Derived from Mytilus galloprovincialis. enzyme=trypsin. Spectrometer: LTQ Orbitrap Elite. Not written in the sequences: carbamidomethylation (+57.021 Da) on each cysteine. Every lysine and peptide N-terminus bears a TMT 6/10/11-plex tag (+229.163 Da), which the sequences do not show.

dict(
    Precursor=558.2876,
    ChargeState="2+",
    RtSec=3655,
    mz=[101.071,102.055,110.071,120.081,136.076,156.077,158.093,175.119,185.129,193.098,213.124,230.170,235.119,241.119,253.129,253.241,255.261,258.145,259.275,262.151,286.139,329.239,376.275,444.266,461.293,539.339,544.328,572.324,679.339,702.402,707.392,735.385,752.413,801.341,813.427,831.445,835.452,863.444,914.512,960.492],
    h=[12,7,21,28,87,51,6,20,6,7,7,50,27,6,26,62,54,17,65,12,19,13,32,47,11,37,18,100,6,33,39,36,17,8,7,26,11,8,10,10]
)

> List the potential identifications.
VDQYQPH
ID confidence: 0.98

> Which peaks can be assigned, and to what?
mz,ion
572.324,b(3)
136.076,Y immonium
156.077,y(1)
230.170,cleaved tag
444.266,b(2)
707.392,a(4)
735.385,b(4)
235.119,y(2)-H2O
253.129,y(2)
110.071,H immonium
544.328,a(3)
329.239,b(1)
101.071,Q immonium
835.452,a(5)
960.492,b(6)
863.444,b(5)

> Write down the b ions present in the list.
b1, b2, b3, b4, b5 and b6.

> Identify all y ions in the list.
y1 and y2.

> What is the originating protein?
Sperm-associated antigen 6 (MGAL_10B072896, A0A8B6GL71), residues 501 to 507.

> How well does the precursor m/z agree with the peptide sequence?
That is an error of -0.3 ppm, since the calculated m/z is 558.2878.